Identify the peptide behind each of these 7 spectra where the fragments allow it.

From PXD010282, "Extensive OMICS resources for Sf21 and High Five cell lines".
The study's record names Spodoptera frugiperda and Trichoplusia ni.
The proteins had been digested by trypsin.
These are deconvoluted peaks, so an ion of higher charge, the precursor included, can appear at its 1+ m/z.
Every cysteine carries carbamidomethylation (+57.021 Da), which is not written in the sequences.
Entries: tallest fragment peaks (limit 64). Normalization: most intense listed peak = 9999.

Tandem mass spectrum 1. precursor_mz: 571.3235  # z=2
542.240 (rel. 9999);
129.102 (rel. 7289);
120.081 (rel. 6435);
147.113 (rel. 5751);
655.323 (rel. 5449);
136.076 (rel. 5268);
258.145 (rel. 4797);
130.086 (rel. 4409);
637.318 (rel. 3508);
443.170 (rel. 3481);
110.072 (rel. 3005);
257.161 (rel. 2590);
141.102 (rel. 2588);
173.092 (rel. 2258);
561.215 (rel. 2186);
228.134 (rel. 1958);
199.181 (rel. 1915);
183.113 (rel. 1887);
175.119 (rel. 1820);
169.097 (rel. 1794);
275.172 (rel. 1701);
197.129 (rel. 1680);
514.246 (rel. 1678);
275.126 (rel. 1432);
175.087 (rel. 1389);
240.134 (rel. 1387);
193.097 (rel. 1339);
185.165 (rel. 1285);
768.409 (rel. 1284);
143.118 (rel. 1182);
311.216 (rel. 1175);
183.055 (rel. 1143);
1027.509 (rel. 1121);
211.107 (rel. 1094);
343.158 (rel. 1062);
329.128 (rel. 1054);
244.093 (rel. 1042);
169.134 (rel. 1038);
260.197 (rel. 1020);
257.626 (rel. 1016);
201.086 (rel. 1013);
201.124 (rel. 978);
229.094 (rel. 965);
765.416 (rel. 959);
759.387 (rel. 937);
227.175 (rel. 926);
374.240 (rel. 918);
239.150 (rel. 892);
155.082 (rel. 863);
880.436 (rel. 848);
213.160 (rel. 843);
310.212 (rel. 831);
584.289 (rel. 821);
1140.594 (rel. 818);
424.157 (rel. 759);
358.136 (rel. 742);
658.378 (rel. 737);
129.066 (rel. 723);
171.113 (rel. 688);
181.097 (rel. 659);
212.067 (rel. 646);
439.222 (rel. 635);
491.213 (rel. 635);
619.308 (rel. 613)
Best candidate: no confident match

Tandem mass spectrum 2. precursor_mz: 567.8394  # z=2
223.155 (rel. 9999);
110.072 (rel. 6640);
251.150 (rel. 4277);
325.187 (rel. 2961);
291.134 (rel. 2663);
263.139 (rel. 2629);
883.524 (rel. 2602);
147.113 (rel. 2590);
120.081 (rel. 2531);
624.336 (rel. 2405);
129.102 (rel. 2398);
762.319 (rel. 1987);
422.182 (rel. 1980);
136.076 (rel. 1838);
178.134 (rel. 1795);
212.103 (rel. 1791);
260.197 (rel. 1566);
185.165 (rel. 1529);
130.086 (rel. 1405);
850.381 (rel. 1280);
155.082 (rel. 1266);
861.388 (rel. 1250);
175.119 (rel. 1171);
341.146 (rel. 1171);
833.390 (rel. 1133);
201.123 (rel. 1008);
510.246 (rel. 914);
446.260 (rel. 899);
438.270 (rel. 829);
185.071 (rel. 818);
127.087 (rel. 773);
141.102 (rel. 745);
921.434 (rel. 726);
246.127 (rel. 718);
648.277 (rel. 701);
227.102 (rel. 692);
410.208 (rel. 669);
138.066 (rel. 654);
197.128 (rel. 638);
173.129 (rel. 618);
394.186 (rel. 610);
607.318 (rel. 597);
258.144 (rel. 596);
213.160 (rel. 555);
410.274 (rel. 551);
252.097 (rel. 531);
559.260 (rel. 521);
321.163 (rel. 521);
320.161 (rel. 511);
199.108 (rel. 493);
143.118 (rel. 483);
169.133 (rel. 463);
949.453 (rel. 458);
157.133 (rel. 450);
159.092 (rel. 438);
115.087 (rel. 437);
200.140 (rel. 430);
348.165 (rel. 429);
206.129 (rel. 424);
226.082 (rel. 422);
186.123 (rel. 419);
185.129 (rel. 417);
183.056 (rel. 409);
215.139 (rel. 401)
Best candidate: none found

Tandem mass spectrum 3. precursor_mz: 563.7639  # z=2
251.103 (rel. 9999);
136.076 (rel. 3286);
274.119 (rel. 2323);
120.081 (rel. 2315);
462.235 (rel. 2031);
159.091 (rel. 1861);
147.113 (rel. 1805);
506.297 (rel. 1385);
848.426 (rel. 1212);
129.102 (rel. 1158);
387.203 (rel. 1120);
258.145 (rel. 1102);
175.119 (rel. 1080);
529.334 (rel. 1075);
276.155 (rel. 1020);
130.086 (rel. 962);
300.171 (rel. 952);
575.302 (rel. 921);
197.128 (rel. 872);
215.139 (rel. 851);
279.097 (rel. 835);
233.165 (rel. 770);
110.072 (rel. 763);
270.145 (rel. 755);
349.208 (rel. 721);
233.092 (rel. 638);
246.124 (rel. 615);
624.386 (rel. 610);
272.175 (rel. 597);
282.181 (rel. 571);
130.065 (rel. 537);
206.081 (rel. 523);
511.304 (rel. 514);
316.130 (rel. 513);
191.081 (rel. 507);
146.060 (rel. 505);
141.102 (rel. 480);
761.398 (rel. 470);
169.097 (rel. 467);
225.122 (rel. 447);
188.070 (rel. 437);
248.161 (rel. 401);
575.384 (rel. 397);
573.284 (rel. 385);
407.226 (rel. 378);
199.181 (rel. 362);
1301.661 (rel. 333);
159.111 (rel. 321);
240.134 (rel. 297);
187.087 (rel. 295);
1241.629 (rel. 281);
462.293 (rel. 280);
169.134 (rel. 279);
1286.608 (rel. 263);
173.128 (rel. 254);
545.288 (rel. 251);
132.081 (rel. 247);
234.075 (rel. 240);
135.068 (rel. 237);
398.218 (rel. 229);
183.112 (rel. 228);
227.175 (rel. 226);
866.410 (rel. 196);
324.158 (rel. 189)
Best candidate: DYSWLWEK (80%)
Annotated peaks:
129.102 → y1-18
130.086 → y1-17
136.076 → Y immonium
147.113 → y1
159.091 → W immonium
246.124 → internal-SW-28
251.103 → a2
258.145 → y2-18
272.175 → internal-WL-28
274.119 → internal-SW
276.155 → y2
279.097 → b2
300.171 → internal-WL
316.130 → internal-WE
387.203 → internal-SWL
462.235 → y3
573.284 → internal-SWLW
761.398 → y5
848.426 → y6

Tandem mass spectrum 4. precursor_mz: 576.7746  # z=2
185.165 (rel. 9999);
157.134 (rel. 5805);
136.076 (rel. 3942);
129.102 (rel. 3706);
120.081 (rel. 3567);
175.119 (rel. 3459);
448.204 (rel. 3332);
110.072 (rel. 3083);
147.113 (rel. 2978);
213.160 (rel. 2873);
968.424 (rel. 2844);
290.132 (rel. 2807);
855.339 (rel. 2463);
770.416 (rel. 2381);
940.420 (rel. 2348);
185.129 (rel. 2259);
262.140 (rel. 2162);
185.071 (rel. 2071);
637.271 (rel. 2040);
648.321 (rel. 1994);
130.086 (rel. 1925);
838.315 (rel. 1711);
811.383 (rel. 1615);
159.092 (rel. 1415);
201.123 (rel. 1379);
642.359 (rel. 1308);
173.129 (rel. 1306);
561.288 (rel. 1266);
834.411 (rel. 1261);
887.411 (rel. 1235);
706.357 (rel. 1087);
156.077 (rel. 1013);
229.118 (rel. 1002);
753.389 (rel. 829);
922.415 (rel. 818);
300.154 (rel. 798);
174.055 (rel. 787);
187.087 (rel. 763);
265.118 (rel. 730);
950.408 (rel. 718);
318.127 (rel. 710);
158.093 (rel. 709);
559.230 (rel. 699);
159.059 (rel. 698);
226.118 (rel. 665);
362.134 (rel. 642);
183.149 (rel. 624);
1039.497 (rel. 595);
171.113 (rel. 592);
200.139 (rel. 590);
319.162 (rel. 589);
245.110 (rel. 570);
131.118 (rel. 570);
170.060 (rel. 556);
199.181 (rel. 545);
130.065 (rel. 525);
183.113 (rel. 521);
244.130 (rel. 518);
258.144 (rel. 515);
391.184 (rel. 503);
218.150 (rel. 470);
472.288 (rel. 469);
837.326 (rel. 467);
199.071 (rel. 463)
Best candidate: LGKCSDATGDK via the M+1 peak (15%); ALDYCIQNR (15%)
Annotated peaks (first sequence):
129.102 → y1-18
130.086 → y1-17
147.113 → y1
171.113 → b2
244.130 → y2-18
245.110 → y2-17
262.140 → y2
319.162 → y3

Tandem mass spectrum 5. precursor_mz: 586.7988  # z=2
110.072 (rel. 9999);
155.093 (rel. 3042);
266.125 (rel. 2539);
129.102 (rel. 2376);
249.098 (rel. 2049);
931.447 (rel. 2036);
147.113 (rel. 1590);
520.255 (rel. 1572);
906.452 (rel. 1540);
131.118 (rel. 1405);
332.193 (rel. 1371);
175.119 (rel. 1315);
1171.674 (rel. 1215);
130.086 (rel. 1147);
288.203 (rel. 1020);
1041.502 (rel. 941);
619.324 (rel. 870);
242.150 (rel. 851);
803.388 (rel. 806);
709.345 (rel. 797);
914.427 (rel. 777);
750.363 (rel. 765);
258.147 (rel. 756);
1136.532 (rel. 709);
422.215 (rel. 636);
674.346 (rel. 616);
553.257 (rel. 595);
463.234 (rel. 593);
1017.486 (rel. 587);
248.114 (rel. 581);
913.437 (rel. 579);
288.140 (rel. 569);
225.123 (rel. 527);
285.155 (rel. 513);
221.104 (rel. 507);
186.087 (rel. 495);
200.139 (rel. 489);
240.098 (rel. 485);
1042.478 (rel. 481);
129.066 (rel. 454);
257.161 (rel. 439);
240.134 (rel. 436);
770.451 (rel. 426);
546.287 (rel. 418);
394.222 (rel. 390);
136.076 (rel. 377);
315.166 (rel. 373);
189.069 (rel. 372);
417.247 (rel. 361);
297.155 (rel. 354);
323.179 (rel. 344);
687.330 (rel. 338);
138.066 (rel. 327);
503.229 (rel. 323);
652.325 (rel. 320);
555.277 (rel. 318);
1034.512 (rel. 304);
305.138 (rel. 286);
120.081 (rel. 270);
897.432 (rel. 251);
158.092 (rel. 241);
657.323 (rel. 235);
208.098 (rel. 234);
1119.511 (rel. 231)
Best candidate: LQQEQEEIR (50%); LQQEQEELR (50%)
Annotated peaks (first sequence):
158.092 → y1-17
175.119 → y1
225.123 → b2-17
242.150 → b2
288.203 → y2
417.247 → y3
546.287 → y4
657.323 → y5-17
674.346 → y5
803.388 → y6
913.437 → y7-18
914.427 → y7-17
931.447 → y7
1041.502 → y8-18
1042.478 → y8-17

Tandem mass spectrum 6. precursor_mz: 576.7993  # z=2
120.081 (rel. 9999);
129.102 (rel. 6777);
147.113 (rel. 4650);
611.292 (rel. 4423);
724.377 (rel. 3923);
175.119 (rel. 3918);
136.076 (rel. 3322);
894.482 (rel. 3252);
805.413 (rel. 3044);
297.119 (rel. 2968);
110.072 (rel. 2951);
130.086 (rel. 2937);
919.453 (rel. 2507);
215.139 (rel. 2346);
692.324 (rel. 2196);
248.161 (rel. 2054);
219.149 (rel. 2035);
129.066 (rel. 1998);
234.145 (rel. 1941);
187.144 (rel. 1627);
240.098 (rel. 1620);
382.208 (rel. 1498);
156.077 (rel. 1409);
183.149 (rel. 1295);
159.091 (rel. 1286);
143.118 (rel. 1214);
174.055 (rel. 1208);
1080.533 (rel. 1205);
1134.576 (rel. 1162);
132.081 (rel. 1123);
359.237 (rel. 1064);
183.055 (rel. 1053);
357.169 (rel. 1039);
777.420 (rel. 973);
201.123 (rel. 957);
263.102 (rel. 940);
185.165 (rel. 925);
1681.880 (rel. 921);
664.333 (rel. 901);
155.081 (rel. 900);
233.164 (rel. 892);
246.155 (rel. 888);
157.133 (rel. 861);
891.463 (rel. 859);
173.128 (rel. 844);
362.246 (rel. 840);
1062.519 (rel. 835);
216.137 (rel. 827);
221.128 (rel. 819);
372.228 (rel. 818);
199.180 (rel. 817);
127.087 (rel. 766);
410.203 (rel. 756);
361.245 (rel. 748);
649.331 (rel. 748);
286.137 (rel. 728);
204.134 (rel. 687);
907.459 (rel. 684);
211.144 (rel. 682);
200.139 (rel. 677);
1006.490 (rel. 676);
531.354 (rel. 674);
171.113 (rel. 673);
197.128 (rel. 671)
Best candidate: no reliable match

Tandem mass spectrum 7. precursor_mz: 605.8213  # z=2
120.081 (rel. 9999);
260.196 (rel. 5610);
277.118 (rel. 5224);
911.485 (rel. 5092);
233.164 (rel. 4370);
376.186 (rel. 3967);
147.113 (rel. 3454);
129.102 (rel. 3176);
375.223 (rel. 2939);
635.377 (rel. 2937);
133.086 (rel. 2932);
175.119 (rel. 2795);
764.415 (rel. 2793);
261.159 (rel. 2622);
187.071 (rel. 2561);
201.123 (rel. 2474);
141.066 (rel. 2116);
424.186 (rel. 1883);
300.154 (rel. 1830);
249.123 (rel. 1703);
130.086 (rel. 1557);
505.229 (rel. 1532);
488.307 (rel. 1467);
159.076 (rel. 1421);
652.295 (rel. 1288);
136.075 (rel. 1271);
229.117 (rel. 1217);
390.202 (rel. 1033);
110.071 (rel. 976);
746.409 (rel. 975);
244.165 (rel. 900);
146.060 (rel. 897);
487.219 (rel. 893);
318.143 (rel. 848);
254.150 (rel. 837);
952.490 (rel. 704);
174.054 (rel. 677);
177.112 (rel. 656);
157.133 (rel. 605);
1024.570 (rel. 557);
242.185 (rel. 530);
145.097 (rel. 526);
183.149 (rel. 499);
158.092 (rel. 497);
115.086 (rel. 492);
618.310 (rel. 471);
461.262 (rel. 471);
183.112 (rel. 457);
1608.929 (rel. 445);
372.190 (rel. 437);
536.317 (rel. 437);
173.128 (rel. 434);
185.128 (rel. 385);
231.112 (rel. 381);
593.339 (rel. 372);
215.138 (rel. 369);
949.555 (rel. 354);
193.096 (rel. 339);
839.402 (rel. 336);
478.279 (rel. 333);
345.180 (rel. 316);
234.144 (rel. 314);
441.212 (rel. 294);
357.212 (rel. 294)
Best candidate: unidentified